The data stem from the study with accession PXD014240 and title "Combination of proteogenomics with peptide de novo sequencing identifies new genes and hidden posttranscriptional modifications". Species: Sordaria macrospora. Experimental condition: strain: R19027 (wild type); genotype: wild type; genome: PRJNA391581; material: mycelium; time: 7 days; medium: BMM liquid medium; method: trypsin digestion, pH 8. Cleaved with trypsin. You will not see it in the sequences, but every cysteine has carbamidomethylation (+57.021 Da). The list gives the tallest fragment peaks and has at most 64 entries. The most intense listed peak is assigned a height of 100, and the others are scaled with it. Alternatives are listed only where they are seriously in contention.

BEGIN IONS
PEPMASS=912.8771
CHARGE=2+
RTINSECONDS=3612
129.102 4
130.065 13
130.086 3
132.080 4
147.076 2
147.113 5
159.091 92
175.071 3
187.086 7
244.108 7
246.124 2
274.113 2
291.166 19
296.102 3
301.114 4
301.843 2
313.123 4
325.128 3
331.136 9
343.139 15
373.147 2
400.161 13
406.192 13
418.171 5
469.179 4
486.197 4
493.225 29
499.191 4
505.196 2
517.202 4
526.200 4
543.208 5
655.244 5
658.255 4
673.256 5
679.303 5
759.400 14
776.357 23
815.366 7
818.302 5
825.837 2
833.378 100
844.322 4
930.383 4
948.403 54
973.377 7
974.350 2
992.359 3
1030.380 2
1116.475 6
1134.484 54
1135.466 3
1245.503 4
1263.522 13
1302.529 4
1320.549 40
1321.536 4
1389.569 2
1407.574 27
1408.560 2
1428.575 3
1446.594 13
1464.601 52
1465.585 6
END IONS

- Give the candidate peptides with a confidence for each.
  SSWGSGEWDGPWSDGSK (confident)

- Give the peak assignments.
  y1-H2O 129.10; y1-NH3 130.09; a2 147.08; y1 147.11; imm. W 159.09; b2 175.07; internal WG 244.11; y3 291.17; internal SWG 331.14; b3-H2O 343.14; internal GEW 373.15; b4-H2O 400.16; y4 406.19; b4 418.17; internal PWSD 486.20; y5 493.23; b5 505.20; b7-H2O 673.26; y6 679.30; y7 776.36; y8-H2O 815.37; y15 2+ 825.84; y8 833.38; y9-H2O 930.38; y9 948.40; y10-H2O 1116.48; y10 1134.48; y11-H2O 1245.50; y11 1263.52; y12-H2O 1302.53; y12 1320.55; y13-H2O 1389.57; y13 1407.57; y14-H2O 1446.59; y14 1464.60

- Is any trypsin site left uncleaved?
  There are none.

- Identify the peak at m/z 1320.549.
  m/z 1320.549 = y12; the last 12 residues (GEWDGPWSDGSK), charge 1+.

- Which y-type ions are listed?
  y1, y3, y4, y5, y6, y7, y8, y9, y10, y11, y12, y13, y14 and y15.